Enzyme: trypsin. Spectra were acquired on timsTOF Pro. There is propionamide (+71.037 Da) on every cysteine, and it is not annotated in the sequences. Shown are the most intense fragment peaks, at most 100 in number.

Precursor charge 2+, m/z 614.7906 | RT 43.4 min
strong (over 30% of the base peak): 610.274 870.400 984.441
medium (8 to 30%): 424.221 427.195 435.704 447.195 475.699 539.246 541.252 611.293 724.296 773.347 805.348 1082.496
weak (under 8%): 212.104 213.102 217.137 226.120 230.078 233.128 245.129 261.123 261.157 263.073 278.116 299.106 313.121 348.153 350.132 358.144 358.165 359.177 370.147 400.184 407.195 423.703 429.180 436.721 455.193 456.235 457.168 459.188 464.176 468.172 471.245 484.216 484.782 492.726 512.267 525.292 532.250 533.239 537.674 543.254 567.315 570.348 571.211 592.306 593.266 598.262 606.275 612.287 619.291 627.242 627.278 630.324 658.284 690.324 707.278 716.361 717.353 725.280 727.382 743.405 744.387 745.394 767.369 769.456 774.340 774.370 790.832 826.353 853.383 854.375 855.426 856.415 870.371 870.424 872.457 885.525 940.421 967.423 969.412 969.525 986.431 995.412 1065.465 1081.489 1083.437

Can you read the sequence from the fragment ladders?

Precursor record: m/z 614.7906 | charge 2+ | neutral mass 1227.567 Da.

y series from the C-terminal end, starting value H2O + H+ (19.018):
y2 261.157: +242.139 = a gap that could be E + L/I, or K + N
y3 424.221: +163.064 = Y
y4 539.246: +115.025 = D
y5 610.274: +71.028 = A
y6 773.347: +163.073 = Y
y7 870.400: +97.053 = P
y8 984.441: +114.041 = N
y9 1081.489: +97.048 = P
Last y ion to MH+: 147.08 = F

Starting from a proton (1.007), the b series reads from the N-terminus:
b2 245.129: +244.122 = a gap that could be F + P, or L/I + M
b3 359.177: +114.048 = N
b5 619.291: +260.114 = a gap that could be L/I + M(+15.99), or P + Y
b6 690.324: +71.033 = A
b7 805.348: +115.024 = D
Final b -> MH+ less water: 405.22 = an unassigned stretch

The steps fix FPNPYADY(242.139 Da), where a mass stands for residues that they leave open.

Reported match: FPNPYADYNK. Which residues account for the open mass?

242.139: NK, 242.138 by calculation
Peptide mass: 1227.556 Da (calculated).

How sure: 99%
Labelled peaks: 212.104 -> internal-PN, 217.137 -> a2, 233.128 -> internal-PY-28, 245.129 -> b2, 261.123 -> internal-PY, 261.157 -> y2, 278.116 -> internal-YN, 350.132 -> internal-YAD, 359.177 -> b3, 407.195 -> y3-17, 424.221 -> y3, 427.195 -> y7-17(2+), 435.704 -> y7(2+), 464.176 -> internal-ADYN, 484.216 -> y8-17(2+), 492.726 -> y8(2+), 532.250 -> y9-18(2+), 539.246 -> y4, 541.252 -> y9(2+), 543.254 -> internal-PNPYA, 593.266 -> y5-17, 606.275 -> precursor-17(2+), 610.274 -> y5, 619.291 -> b5, 658.284 -> internal-PNPYAD, 690.324 -> b6, 724.296 -> internal-PYADYN, 773.347 -> y6, 805.348 -> b7, 853.383 -> y7-17, 870.400 -> y7, 967.423 -> y8-17, 984.441 -> y8, 1081.489 -> y9